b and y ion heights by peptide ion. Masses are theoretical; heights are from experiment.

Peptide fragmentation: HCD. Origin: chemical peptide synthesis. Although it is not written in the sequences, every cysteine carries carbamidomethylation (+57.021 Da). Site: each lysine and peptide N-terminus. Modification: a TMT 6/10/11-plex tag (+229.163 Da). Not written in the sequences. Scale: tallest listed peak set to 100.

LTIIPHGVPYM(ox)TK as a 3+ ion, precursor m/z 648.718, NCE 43
picco 343.254 int. 9 "b1", picco 376.276 int. 19 "y1", picco 442.741 int. 2 "y5²⁺", picco 444.302 int. 31 "b2", picco 452.795 int. 14 "b6²⁺", picco 477.323 int. 17 "y2", picco 481.305 int. 12 "b7²⁺", picco 530.839 int. 1 "b8²⁺",
picco 557.386 int. 77 "b3", picco 624.359 int. 5 "y3", picco 670.470 int. 100 "b4", picco 767.523 int. 2 "b5", picco 787.422 int. 3 "y4", picco 884.475 int. 4 "y5", picco 904.582 int. 1 "b6", picco 961.603 int. 1 "b7"

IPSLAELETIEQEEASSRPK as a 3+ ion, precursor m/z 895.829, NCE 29
picco 343.254 int. 85 "b1", picco 376.276 int. 5 "y1", picco 402.250 int. 2 "y5²⁺", picco 437.769 int. 7 "y6²⁺", picco 473.328 int. 15 "y2", picco 502.290 int. 5 "y7²⁺", picco 527.339 int. 2 "b3", picco 630.841 int. 7 "y9²⁺",
picco 640.423 int. 6 "b4", picco 695.362 int. 5 "y10²⁺", picco 711.460 int. 5 "b5", picco 716.462 int. 1 "y4", picco 751.904 int. 4 "y11²⁺", picco 802.428 int. 7 "y12²⁺", picco 803.494 int. 5 "y5", picco 840.503 int. 14 "b6",
picco 866.949 int. 6 "y13²⁺", picco 874.531 int. 8 "y6", picco 923.491 int. 8 "y14²⁺", picco 953.587 int. 5 "b7", picco 988.013 int. 6 "y15²⁺", picco 1003.573 int. 8 "y7", picco 1023.531 int. 8 "y16²⁺", picco 1080.073 int. 4 "y17²⁺",
picco 1082.630 int. 6 "b8", picco 1107.079 int. 6 "b18²⁺", picco 1123.589 int. 4 "y18²⁺", picco 1132.616 int. 6 "y8", picco 1172.116 int. 100 "y19²⁺", picco 1183.677 int. 5 "b9", picco 1260.675 int. 8 "y9", picco 1296.761 int. 2 "b10",
picco 1389.717 int. 12 "y10", picco 1425.804 int. 4 "b11", picco 1502.801 int. 4 "y11", picco 1603.849 int. 5 "y12", picco 1732.891 int. 4 "y13", picco 1845.976 int. 2 "y14"

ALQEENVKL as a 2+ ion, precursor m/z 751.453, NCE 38
picco 301.207 int. 100 "b1", picco 414.291 int. 49 "b2", picco 489.360 int. 41 "y2", picco 542.350 int. 27 "b3", picco 588.428 int. 12 "y3", picco 671.393 int. 18 "b4", picco 685.906 int. 17 "b8²⁺", picco 702.471 int. 14 "y4",
picco 800.435 int. 16 "b5", picco 831.514 int. 10 "y5", picco 914.478 int. 23 "b6", picco 960.556 int. 9 "y6", picco 1013.547 int. 13 "b7", picco 1088.615 int. 9 "y7", picco 1201.699 int. 8 "y8"

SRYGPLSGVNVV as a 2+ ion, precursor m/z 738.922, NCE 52
picco 118.086 int. 31 "y1", picco 217.155 int. 25 "y2", picco 317.202 int. 88 "b1", picco 452.266 int. 56 "b6²⁺", picco 473.303 int. 88 "b2", picco 495.782 int. 100 "b7²⁺", picco 524.293 int. 100 "b8²⁺", picco 573.827 int. 12 "b9²⁺",
picco 630.849 int. 6 "b10²⁺", picco 636.367 int. 12 "b3", picco 693.388 int. 25 "b4", picco 790.441 int. 25 "b5", picco 903.525 int. 12 "b6", picco 990.557 int. 31 "b7", picco 1047.578 int. 44 "b8"

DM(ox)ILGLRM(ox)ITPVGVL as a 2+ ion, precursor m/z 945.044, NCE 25
picco 231.170 int. 1 "y2", picco 345.197 int. 25 "b1", picco 484.313 int. 37 "y5", picco 492.233 int. 4 "b2", picco 522.807 int. 2 "b7²⁺", picco 585.361 int. 9 "y6", picco 586.347 int. 2 "y11²⁺", picco 605.317 int. 8 "b3",
picco 652.867 int. 5 "b9²⁺", picco 703.391 int. 14 "b10²⁺", picco 718.401 int. 11 "b4", picco 801.451 int. 40 "b12²⁺", picco 829.962 int. 25 "b13²⁺", picco 879.496 int. 100 "b14²⁺", picco 888.506 int. 15 "b6", picco 1001.581 int. 2 "y9",
picco 1044.607 int. 2 "b7", picco 1171.687 int. 6 "y11", picco 1284.771 int. 3 "y12", picco 1304.727 int. 2 "b9", picco 1405.774 int. 11 "b10", picco 1544.890 int. 2 "y14"

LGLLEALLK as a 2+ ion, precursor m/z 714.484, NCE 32
picco 343.254 int. 47 "b1", picco 376.276 int. 100 "y1", picco 489.360 int. 29 "y2", picco 513.360 int. 40 "b3", picco 602.444 int. 40 "y3", picco 626.444 int. 31 "b4", picco 673.481 int. 27 "y4", picco 755.486 int. 40 "b5",
picco 802.524 int. 49 "y5", picco 826.524 int. 31 "b6", picco 915.608 int. 40 "y6", picco 1052.692 int. 32 "b8", picco 1085.713 int. 56 "y8"

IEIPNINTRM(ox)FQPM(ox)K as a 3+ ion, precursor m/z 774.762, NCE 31
picco 343.254 int. 62 "b1", picco 376.276 int. 25 "y1", picco 472.297 int. 88 "b2", picco 585.381 int. 100 "b3", picco 620.364 int. 50 "y3", picco 640.880 int. 25 "b9²⁺", picco 748.422 int. 50 "y4", picco 796.477 int. 25 "b5",
picco 851.961 int. 25 "b12²⁺", picco 869.453 int. 50 "y12²⁺", picco 909.561 int. 12 "b6", picco 925.995 int. 25 "y13²⁺", picco 990.516 int. 38 "y14²⁺"

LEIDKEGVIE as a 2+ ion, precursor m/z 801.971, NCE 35
picco 148.060 int. 3 "y1", picco 261.145 int. 4 "y2", picco 343.254 int. 29 "b1", picco 472.297 int. 24 "b2", picco 529.337 int. 9 "b5²⁺", picco 585.381 int. 9 "b3", picco 593.858 int. 34 "b6²⁺", picco 622.369 int. 54 "b7²⁺",
picco 671.903 int. 100 "b8²⁺", picco 700.408 int. 43 "b4", picco 728.445 int. 52 "b9²⁺", picco 903.535 int. 24 "y6", picco 1018.562 int. 7 "y7", picco 1131.646 int. 7 "y8", picco 1260.688 int. 7 "y9", picco 1342.798 int. 2 "b8"